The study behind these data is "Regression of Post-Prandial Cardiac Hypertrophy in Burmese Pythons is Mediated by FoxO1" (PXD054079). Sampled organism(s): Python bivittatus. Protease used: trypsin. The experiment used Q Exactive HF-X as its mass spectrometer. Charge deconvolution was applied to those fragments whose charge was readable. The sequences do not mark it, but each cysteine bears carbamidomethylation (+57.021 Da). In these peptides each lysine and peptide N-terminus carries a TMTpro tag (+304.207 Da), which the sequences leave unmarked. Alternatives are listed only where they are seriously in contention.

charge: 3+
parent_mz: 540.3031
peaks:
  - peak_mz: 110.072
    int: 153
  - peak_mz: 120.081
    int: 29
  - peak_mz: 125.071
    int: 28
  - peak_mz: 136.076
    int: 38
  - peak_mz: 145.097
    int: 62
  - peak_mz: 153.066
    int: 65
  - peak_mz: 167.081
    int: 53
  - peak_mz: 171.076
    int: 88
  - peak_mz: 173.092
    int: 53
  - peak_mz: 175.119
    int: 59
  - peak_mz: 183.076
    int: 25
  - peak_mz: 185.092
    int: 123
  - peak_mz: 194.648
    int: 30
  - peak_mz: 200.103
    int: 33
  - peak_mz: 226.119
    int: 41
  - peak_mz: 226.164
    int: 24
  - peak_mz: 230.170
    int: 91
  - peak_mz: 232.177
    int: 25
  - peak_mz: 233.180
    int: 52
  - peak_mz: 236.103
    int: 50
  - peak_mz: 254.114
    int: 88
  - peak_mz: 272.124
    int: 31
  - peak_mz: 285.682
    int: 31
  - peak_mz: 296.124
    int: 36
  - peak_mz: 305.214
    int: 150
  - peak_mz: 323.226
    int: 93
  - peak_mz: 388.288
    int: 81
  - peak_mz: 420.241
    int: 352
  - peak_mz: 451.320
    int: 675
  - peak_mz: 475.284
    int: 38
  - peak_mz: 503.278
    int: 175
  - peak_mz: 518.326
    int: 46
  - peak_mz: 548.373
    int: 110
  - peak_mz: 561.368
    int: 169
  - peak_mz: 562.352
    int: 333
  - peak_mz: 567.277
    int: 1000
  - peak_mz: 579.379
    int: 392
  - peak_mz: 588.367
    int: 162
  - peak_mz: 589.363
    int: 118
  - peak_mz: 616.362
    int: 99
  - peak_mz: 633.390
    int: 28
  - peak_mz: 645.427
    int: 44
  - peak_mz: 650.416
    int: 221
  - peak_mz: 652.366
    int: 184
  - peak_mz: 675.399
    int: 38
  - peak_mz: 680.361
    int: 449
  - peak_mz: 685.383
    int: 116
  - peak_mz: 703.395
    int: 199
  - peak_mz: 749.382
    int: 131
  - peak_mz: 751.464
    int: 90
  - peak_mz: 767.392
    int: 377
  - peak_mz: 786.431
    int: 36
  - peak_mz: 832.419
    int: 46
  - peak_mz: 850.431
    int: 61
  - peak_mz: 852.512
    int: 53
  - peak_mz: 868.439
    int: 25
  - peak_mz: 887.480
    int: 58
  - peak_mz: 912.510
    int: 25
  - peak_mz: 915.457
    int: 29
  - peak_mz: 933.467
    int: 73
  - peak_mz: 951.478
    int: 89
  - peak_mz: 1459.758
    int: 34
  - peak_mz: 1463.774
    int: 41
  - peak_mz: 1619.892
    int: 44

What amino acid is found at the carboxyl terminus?
Residue: lysine (K).

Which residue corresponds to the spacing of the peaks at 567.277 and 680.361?
Delta = 113.084; match: leucine or isoleucine (L/I) (residue mass 113.084).

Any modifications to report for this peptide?
Yes, the peptide carries oxidation on M2.

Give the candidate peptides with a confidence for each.
1. DM(ox)ISTTAQK - confident

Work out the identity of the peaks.
451.320 y1; 226.164 y1^2; 579.379 y2; 650.416 y3; 751.464 y4; 852.512 y5; 420.241 b1; 567.277 b2; 680.361 b3; 767.392 b4; 868.439 b5; 561.368 y2-18; 562.352 y2-17; 633.390 y3-17; 503.278 b2-64; 616.362 b3-64; 703.395 b4-64; 749.382 b4-18; 850.431 b5-18; 951.478 b6-18; 652.366 a3; 145.097 int TA-28; 173.092 int TA; 200.103 int AQ; 305.214 intact tag